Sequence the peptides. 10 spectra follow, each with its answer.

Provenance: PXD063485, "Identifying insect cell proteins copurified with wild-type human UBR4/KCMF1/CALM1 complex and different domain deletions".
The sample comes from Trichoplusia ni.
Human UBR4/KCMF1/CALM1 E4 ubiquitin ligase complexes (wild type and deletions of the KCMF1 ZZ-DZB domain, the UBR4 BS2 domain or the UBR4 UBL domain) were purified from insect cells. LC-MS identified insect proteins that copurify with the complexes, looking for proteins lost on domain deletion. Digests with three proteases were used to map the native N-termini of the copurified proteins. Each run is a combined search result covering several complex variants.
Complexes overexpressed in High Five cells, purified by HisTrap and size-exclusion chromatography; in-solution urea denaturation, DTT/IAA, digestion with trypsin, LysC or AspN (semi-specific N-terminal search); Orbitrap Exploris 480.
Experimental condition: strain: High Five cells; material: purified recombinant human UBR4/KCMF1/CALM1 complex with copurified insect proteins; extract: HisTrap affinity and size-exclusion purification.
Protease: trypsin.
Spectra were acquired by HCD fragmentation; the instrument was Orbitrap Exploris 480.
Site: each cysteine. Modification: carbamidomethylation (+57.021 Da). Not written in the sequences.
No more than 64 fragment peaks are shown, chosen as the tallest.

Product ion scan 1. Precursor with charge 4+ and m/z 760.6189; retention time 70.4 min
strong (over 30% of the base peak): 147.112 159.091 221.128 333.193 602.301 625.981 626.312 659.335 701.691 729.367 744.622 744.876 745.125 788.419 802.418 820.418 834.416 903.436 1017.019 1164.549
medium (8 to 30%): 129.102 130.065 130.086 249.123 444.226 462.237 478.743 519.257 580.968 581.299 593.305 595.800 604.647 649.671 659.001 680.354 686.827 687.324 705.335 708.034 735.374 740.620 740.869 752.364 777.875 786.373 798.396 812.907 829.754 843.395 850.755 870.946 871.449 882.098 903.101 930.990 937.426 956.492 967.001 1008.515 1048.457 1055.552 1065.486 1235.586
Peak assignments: {"b14++": 834.416, "b15+++": 602.301, "immonium W": 159.091, "precursor-CH4SO++++ M+2": 745.125, "b16+++ M+1": 626.312, "precursor-CH4SO++++ M+1": 744.876, "y2+": 333.193, "precursor-CH4SO++++": 744.622, "b16+++": 625.981, "b23+++ M+1": 903.436, "b18+++": 701.691, "y1+": 147.112, "y9+": 1164.549, "b13++": 777.875, "y10+": 1235.586, "y8+": 1065.486, "y5+": 705.335, "y7+": 937.426, "y8-NH3+": 1048.457, "y1-H2O+": 129.102, "b23+++": 903.101, "y1-NH3+": 130.086, "b19+++": 735.374, "y5-H2O+": 687.324, "b7++": 444.226, "y11++": 686.827, "y3+": 462.237, "b17+++": 659.001}
Peptide call: EGM[Oxidation]LRRQHTEAQTLHAVQTMGWEWK
Chance of being right: 98%
Calculated mass: 3038.4603 Da; Mass error: -4.5 ppm; Intensity explained: 59%; Bond coverage: 12 of 24; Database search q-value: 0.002; Protein's organism: Trichoplusia ni; Measured neutral mass: 3038.446 Da

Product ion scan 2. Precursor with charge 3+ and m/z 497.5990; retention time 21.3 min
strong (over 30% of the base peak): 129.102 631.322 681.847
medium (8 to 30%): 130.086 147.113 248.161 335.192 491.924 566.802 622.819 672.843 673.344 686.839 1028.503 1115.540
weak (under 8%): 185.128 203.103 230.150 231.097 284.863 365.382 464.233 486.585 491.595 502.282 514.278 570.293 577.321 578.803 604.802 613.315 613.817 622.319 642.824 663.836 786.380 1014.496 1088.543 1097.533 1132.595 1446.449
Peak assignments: {"y12++": 681.847, "y1-H2O+": 129.102, "y11++": 631.322, "precursor-NH3+++": 491.924, "y1+": 147.113, "y1-NH3+": 130.086, "y3+": 335.192, "b12++ M+1": 673.344, "y2+": 248.161, "b12++": 672.843, "y10++": 566.802, "int(TE)": 231.097, "b11++": 622.319, "b10++": 578.803, "y10+": 1132.595, "y4+": 464.233, "b11-H2O++ M+1": 613.817, "y9++": 502.282, "int(TE-CO)": 203.103, "b11-H2O++": 613.315, "precursor-H2O+++": 491.595, "b12-H2O++": 663.836, "b10-NH3++": 570.293, "b2+": 230.150, "y5+": 577.321, "b9++": 514.278}
Peptide call: KTEEAARQLESTK
Chance of being right: 99%
Calculated mass: 1489.7736 Da; Mass error: +1.0 ppm; Intensity explained: 80%; Bond coverage: 9 of 12; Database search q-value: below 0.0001; Protein's organism: Trichoplusia ni; Measured neutral mass: 1489.775 Da

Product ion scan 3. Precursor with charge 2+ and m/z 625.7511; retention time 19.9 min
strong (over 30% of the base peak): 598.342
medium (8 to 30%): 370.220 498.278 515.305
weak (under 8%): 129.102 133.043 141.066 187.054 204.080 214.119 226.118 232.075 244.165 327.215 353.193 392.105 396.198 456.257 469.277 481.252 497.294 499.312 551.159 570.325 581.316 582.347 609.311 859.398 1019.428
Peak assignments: {"y2+": 244.165, "a2+": 204.080, "a1+": 133.043, "y4+": 469.277, "y8+": 1019.428, "b2+": 232.075, "y7+": 859.398, "b3+": 392.105, "y5+": 570.325, "y1-H2O+": 129.102}
Peptide call: CACCETPQPK
Chance of being right: 99%
Calculated mass: 1249.4890 Da; Mass error: -1.1 ppm; Intensity explained: 20%; Bond coverage: 5 of 9; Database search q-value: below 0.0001; Protein's organism: Trichoplusia ni; Measured neutral mass: 1249.488 Da

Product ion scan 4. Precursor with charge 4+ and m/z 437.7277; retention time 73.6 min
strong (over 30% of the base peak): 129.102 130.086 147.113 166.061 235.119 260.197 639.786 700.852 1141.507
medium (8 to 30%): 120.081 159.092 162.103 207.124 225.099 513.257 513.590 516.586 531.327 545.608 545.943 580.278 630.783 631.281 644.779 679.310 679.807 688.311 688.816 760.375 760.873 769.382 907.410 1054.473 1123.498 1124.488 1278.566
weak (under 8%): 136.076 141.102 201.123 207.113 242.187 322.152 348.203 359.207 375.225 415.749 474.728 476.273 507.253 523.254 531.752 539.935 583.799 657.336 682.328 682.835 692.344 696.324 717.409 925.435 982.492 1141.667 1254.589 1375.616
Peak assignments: {"y1+": 147.113, "y2+": 260.197, "y1-H2O+": 129.102, "y11++": 700.852, "y1-NH3+": 130.086, "y12+++ M+1": 513.590, "y12++": 769.382, "y12+++": 513.257, "y13+++ M+1": 545.943, "immonium F": 120.081, "y13+++": 545.608, "immonium W": 159.092, "y12-NH3++": 760.873, "y12-H2O++": 760.375, "y3+": 375.225, "y2-H2O+": 242.187, "y11-NH3++": 692.344, "y4+": 476.273, "y9++": 583.799, "b3+": 348.203, "y10++": 657.336, "int(PHS)": 322.152}
Peptide call: IPHSFWRSFNTDIK
Chance of being right: 99%
Calculated mass: 1746.8842 Da; Mass error: -1.4 ppm; Intensity explained: 48%; Bond coverage: 9 of 13; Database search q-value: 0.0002; Protein's organism: Trichoplusia ni; Measured neutral mass: 1746.882 Da

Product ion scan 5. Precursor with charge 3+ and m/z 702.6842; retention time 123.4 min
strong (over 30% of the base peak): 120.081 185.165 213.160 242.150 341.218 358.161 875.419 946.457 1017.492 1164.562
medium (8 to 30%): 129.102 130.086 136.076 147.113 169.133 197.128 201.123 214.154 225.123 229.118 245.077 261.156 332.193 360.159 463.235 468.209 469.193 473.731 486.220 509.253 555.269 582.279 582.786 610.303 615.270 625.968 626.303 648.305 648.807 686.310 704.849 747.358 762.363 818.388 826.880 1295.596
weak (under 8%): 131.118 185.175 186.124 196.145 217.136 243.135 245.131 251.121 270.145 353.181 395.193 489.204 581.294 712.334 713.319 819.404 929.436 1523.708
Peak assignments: {"a2+": 185.165, "y11+": 1164.562, "y10+": 1017.492, "y9+": 946.457, "y8+": 875.419, "int(LED)": 358.161, "immonium F": 120.081, "b2+": 213.160, "int(LQ)": 242.150, "b3+": 341.218, "y12+": 1295.596, "int(LQ-CO)": 214.154, "y1-H2O+": 129.102, "int(ED)": 245.077, "y1+": 147.113, "y11++": 582.786, "y6+": 747.358, "int(LE-H2O)": 225.123, "y5+": 610.303, "int(DL)": 229.118, "y3+": 332.193, "y1-NH3+": 130.086, "y15++": 826.880, "y4+": 463.235, "y12++ M+1": 648.807, "y2+": 261.156, "y7+": 818.388, "int(DLM)": 360.159, "int(DL-CO)": 201.123, "y12++": 648.305, "y9++": 473.731, "y14++": 762.363, "y10++": 509.253, "y13++": 704.849, "int(QLED)": 486.220, "int(LM)": 245.131, "int(LM-CO)": 217.136, "y9-NH3+": 929.436, "int(EDLM)": 489.204, "y14+": 1523.708, "int(LE)": 243.135}
Peptide call: VLQLEDLMFAAGAHFMANK
Chance of being right: 90%
Calculated mass: 2105.0438 Da; Mass error: -6.2 ppm; Intensity explained: 80%; Bond coverage: 17 of 18; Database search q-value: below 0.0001; Protein's organism: Trichoplusia ni; Measured neutral mass: 2105.031 Da

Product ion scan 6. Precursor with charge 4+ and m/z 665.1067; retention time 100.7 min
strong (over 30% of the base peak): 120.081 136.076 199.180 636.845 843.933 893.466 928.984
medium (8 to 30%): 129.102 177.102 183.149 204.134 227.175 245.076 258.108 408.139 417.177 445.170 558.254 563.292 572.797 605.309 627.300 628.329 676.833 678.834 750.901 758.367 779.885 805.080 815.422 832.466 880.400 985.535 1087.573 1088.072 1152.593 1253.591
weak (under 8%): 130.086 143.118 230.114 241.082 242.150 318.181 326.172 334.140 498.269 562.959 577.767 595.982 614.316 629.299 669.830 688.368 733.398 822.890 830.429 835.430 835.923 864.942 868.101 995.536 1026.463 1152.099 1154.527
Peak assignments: {"y14++": 843.933, "y10++": 636.845, "y15++": 893.466, "y16++": 928.984, "a2+": 199.180, "immonium F": 120.081, "y19++ M+1": 1088.072, "y17++": 985.535, "y1-H2O+": 129.102, "y13++": 815.422, "y19++": 1087.573, "b2+": 227.175, "y12++": 750.901, "y20++ M+1": 1152.593, "int(QE)": 258.108, "y10-NH3++": 628.329, "y14+++ M+1": 563.292, "b6+": 688.368, "int(EGF)": 334.140, "int(LDP)": 326.172, "int(QE-CO)": 230.114, "y15+++": 595.982, "y14+++": 562.959, "int(GFL)": 318.181, "y20++": 1152.099, "int(LQ)": 242.150, "y1-NH3+": 130.086}
Peptide call: LLQEGFLAVGELDPLNRRLCSEK
Chance of being right: 90%
Calculated mass: 2656.4007 Da; Mass error: -1.1 ppm; Intensity explained: 62%; Bond coverage: 10 of 22; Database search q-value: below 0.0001; Protein's organism: Trichoplusia ni; Measured neutral mass: 2656.398 Da

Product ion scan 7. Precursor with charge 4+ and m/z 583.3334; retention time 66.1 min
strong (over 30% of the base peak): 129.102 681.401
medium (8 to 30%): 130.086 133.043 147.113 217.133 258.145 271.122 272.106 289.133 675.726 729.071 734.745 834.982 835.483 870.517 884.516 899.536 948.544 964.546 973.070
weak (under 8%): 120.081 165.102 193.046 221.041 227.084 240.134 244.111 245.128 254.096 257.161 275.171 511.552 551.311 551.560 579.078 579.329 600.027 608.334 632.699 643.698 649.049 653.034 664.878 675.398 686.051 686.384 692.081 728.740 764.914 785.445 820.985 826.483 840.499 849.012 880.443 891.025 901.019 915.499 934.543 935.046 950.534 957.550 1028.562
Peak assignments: {"y1-H2O+": 129.102, "y19+++": 681.401, "b2+": 289.133, "y17++": 899.536, "y18++": 973.070, "y1+": 147.113, "y20+++": 734.745, "b2-NH3+": 272.106, "immonium C(cam)": 133.043, "int(PF-CO)": 217.133, "y1-NH3+": 130.086, "b2-H2O+": 271.122, "y2-NH3+": 258.145, "b20+++ M+1": 729.071, "y18+++": 649.049, "b19+++ M+1": 686.384, "y17-NH3++": 891.025, "y16++": 849.012, "int(PF)": 245.128, "y2-H2O+": 257.161, "b19+++": 686.051, "y20++++ M+1": 551.560, "y2+": 275.171, "b20+++": 728.740, "precursor-NH3++++": 579.078, "y17+++": 600.027, "b18+++": 653.034, "precursor-NH3++++ M+1": 579.329, "immonium F": 120.081, "y20++++": 551.311, "y16-NH3++": 840.499}
Peptide call: KCPFTGNVSIRGRILTGVVQK
Chance of being right: 90%
Calculated mass: 2329.3053 Da; Mass error: -0.3 ppm; Intensity explained: 68%; Bond coverage: 8 of 20; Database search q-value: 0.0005; Protein's organism: Trichoplusia ni; Measured neutral mass: 2329.304 Da

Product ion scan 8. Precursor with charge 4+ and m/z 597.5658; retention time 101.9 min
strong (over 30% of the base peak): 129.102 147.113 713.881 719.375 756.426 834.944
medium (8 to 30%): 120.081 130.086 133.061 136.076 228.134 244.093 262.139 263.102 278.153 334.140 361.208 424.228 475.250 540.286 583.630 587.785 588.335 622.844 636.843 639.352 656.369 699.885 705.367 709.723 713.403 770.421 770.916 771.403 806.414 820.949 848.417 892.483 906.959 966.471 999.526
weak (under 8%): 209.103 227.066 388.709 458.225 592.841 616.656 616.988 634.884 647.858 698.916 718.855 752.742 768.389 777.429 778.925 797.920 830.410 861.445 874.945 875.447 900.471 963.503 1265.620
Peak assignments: {"y1-H2O+": 129.102, "y1+": 147.113, "y15++": 906.959, "y1-NH3+": 130.086, "y7++": 424.228, "immonium F": 120.081, "b14++": 806.414, "b15+++": 583.630, "y4+": 540.286, "y5+": 639.352, "int(FDA)": 334.140, "y2+": 278.153, "immonium Y": 136.076, "b16+++ M+1": 616.988, "y16++": 963.503, "b15++ M+1": 875.447, "y6++": 388.709, "b16+++": 616.656, "y13++": 797.920, "b15++": 874.945}
Peptide call: KFDAISMYSRLLDAHVYVMK
Chance of being right: 90%
Calculated mass: 2386.2177 Da; Mass error: +6.8 ppm; Intensity explained: 34%; Bond coverage: 9 of 19; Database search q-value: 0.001; Protein's organism: Trichoplusia ni; Measured neutral mass: 2386.234 Da
Likely co-fragmented peptide: DQGLTRAFRNIPGIEMLNVDK/4 at m/z 597.57, with b2+ 244.093, y2+ 262.139, y3+ 361.208, y4+ 475.250, y5+ 588.335, y6+ 719.375, y7+ 848.417

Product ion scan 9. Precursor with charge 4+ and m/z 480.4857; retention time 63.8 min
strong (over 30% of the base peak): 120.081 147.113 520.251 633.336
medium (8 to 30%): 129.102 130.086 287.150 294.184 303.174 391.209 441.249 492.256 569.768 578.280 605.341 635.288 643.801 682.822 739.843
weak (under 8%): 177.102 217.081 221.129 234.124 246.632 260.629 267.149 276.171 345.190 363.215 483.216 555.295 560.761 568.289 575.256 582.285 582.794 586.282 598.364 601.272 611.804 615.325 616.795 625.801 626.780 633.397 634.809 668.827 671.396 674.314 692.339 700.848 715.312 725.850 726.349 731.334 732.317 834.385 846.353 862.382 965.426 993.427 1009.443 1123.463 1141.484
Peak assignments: {"immonium F": 120.081, "b4+": 520.251, "y1+": 147.113, "b5+": 633.336, "y1-H2O+": 129.102, "y10++": 643.801, "y9++": 578.280, "y1-NH3+": 130.086, "b11++": 682.822, "y2+": 294.184, "a4+": 492.256, "b2-NH3+": 287.150, "y10-NH3++": 635.288, "y9-NH3++": 569.768, "b12++": 739.843, "y3+": 441.249, "a5+": 605.341, "b3+": 391.209, "b10++": 625.801, "b11-NH3++": 674.314, "b10-H2O++": 616.795, "b12-NH3++": 731.334, "b5-H2O+": 615.325, "y2-H2O+": 276.171, "a3+": 363.215, "y4+": 555.295, "b9++": 582.285, "y3++": 221.129, "b4++": 260.629, "int(SE)": 217.081}
Peptide call: FRSELMNRESNNFFK
Chance of being right: 99%
Calculated mass: 1917.9156 Da; Mass error: -1.0 ppm; Intensity explained: 78%; Bond coverage: 10 of 14; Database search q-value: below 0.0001; Measured neutral mass: 1917.914 Da

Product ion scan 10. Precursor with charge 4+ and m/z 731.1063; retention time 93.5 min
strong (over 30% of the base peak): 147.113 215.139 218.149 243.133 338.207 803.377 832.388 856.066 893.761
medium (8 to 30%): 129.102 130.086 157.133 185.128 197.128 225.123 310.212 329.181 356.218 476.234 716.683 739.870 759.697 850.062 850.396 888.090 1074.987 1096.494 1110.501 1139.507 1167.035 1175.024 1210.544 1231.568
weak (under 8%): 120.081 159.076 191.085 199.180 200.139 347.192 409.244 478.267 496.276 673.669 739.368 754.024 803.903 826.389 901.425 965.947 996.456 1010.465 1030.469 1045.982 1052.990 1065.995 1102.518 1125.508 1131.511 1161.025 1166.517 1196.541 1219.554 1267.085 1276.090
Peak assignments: {"y22+++": 856.066, "y21+++": 832.388, "a2+": 215.139, "y23+++": 893.761, "b2+": 243.133, "y2+": 218.149, "b3-H2O+": 338.207, "y1+": 147.113, "y20+++": 803.377, "y1-H2O+": 129.102, "y19+++": 759.697, "y18+++": 716.683, "y1-NH3+": 130.086, "b2-H2O+": 225.123, "b3+": 356.218, "int(LA-CO)": 157.133, "y13++ M+1": 739.870, "y4+": 476.234, "int(LA)": 185.128, "y3-H2O+": 329.181, "y3+": 347.192, "b4-H2O+": 409.244, "y13++": 739.368, "y17+++": 673.669, "y2-H2O+": 200.139, "int(AS)": 159.076, "b18++": 1052.990, "b5-H2O+": 496.276, "y8-H2O++": 478.267}
Peptide call: ELLASMEERQQESANTMRELVEEAK
Chance of being right: 99%
Calculated mass: 2920.3906 Da; Mass error: +1.9 ppm; Intensity explained: 72%; Bond coverage: 13 of 24; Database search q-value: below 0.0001; Protein's organism: Trichoplusia ni; Measured neutral mass: 2920.396 Da